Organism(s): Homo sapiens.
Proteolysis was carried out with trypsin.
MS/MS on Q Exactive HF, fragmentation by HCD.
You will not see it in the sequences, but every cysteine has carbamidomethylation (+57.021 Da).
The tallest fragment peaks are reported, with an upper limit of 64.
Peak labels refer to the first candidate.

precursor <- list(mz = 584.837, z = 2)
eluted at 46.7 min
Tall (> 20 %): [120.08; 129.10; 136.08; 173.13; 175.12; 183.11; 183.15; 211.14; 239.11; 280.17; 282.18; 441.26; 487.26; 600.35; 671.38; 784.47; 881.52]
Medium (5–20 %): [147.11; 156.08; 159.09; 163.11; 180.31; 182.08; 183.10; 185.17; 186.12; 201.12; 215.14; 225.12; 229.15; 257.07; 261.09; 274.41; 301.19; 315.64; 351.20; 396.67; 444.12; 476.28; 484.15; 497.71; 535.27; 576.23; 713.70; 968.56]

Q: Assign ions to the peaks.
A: 175.12: y1 | 487.26: y4 | 600.35: y5 | 671.38: y6 | 784.47: y7 | 881.52: y8 | 441.26: y8^2 | 968.56: y9 | 201.12: b2 | 183.11: b2-H2O | 173.13: a2 | 183.15: internal PL-CO | 211.14: internal PL | 282.18: internal PLA

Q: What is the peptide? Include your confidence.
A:
  LSSPLALPSQR: 99%

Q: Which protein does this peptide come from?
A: NF-kappa-B essential modulator (IKBKG, Q9Y6K9), residues 375 to 385.

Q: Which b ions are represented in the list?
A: b2.

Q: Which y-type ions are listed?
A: y1, y4, y5, y6, y7, y8 and y9.